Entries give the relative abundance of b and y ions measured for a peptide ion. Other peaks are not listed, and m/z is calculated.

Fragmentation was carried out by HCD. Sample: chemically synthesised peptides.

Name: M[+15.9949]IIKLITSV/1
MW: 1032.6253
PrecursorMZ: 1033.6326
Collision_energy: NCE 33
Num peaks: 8
261.127 71 b2
374.211 100 b3
502.306 14 b4
615.390 56 b5
660.429 19 y6
728.474 22 b6
773.513 5 y7
829.522 6 b7

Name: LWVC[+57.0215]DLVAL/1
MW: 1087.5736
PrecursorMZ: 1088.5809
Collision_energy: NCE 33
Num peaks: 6
300.171 100 b2
399.239 31 b3
559.270 17 b4
674.297 28 b5
787.381 20 b6
886.449 9 b7

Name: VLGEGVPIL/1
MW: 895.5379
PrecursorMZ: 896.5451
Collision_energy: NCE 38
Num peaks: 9
132.102 2 y1
213.160 46 b2
245.186 53 y2
270.181 28 b3
342.239 100 y3
399.224 8 b4
441.307 3 y4
456.245 32 b5
555.314 3 b6

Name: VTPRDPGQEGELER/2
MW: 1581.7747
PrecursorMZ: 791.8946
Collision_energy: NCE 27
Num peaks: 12
175.119 24 y1
417.246 7 y3
454.277 8 b4
569.304 96 b5
603.310 15 y5
691.837 16 y12^2
851.437 4 b8
980.480 12 b9
1014.485 100 y9
1129.512 6 y10
1166.544 11 b11
1408.670 16 b13

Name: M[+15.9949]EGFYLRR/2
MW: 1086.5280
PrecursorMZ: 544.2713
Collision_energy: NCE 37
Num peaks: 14
175.119 75 y1
277.085 11 b2
304.187 6 y4^2
331.220 4 y2
334.107 8 b3
377.722 6 y5^2
406.232 100 y6^2
444.304 7 y3
470.754 33 y7^2
607.367 8 y4
754.436 4 y5
811.457 18 y6
913.424 2 b7
940.500 3 y7

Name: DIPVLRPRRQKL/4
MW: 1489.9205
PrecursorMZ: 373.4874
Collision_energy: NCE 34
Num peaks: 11
132.102 32 y1
229.118 11 b2
260.197 20 y2
356.237 4 y8^3
389.260 9 y9^3
399.259 7 y6^2
421.610 100 y10^3
474.293 3 b8^2
477.309 7 y7^2
533.851 16 y8^2
583.386 29 y9^2

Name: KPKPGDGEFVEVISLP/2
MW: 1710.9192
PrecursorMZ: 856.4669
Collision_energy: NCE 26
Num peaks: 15
116.071 15 y1
226.155 7 b2
229.155 13 y2
528.280 3 b10^2
592.801 28 b11^2
623.351 2 b6
642.335 56 b12^2
698.877 52 b13^2
742.393 79 b14^2
798.935 100 b15^2
1055.552 5 b10
1184.595 6 b11
1283.663 6 b12
1396.747 3 b13
1483.779 2 b14

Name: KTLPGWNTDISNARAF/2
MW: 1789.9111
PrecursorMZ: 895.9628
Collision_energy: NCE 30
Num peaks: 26
166.086 2 y1
230.150 7 b2
343.234 27 b3
393.224 4 y3
464.262 4 y4
497.308 1 b5
578.305 6 y5
647.812 2 y11^2
665.337 22 y6
683.388 5 b6
724.849 100 y13^2
777.905 5 b14^2
778.421 39 y7
781.392 40 y14^2
797.430 2 b7
813.423 5 b15^2
893.448 12 y8
994.495 17 y9
1013.505 7 b9
1108.538 28 y10
1126.589 2 b10
1294.617 9 y11
1351.639 13 y12
1448.692 63 y13
1561.776 3 y14
1662.823 2 y15

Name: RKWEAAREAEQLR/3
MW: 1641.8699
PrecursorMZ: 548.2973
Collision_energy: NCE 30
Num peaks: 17
175.119 100 y1
288.203 6 y2
336.185 7 b5^2
416.262 18 y3
449.754 17 b7^2
514.275 16 b8^2
522.283 100 y9^2
545.304 10 y4
600.325 44 b4
614.315 48 b10^2
616.341 28 y5
671.362 6 b5
678.344 57 b11^2
679.844 28 y11^2
734.886 45 b12^2
743.892 69 y12^2
745.384 27 y6

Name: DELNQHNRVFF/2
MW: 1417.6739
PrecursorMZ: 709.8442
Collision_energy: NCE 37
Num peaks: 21
166.086 17 y1
245.077 100 b2
313.155 15 y2
358.161 15 b3
410.217 8 y6^2
472.204 7 b4
504.236 52 b8^2
531.267 6 y8^2
553.771 6 b9^2
568.324 14 y4
587.809 3 y9^2
600.262 4 b5
627.305 2 b10^2
682.367 41 y5
737.321 3 b6
819.426 50 y6
851.364 4 b7
947.485 22 y7
1007.465 4 b8
1061.528 31 y8
1174.612 8 y9